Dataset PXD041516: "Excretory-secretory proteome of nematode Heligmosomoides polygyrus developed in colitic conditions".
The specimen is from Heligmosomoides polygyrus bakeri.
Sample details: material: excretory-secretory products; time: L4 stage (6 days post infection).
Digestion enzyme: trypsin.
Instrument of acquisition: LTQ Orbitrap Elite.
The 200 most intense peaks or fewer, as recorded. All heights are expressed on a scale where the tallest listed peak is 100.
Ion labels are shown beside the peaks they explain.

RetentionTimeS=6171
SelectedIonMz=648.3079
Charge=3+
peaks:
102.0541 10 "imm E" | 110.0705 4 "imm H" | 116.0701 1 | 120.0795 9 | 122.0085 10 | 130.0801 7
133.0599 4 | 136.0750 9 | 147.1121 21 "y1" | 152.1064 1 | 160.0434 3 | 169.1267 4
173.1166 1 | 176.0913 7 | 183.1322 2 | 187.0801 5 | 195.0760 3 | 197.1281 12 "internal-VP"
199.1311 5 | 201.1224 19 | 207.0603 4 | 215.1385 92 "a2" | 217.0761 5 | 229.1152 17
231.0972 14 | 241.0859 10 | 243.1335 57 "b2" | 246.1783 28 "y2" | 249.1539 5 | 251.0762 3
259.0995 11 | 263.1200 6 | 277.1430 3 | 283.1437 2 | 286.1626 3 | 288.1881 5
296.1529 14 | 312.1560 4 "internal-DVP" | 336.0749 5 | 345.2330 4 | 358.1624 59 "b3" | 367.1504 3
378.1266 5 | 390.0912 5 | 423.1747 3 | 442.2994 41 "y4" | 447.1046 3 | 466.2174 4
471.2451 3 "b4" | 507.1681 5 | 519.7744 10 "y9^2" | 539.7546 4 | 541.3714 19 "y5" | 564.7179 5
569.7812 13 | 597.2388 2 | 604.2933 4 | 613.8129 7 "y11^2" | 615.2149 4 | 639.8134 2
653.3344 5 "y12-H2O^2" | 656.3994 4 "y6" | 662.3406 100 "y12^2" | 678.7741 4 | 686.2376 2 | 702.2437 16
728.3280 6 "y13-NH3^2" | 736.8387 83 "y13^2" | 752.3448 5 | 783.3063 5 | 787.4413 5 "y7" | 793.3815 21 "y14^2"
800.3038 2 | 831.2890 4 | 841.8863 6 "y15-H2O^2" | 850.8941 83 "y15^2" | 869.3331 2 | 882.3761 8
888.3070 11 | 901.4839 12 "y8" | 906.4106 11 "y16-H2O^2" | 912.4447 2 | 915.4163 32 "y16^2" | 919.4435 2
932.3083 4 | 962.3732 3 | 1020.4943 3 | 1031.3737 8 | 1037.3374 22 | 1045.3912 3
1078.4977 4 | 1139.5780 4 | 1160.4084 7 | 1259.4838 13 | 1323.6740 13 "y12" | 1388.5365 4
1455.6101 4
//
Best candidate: LEDIC(+45.99)PSTHNMDVPVVK
Reliability: very high, 99%
PTMs: methylthio (MMTS) blocking on C5
Monoisotopic mass: 1941.8998 Da
Precursor mass error: +1.0 ppm
Explained intensity: 65%
Backbone bonds with an ion: 14 of 16
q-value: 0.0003
Source protein: Eukaryotic translation initiation factor 5A (HPBE_LOCUS11751, A0A183FUA7)
Location: 73-89
Protein's organism: Heligmosomoides polygyrus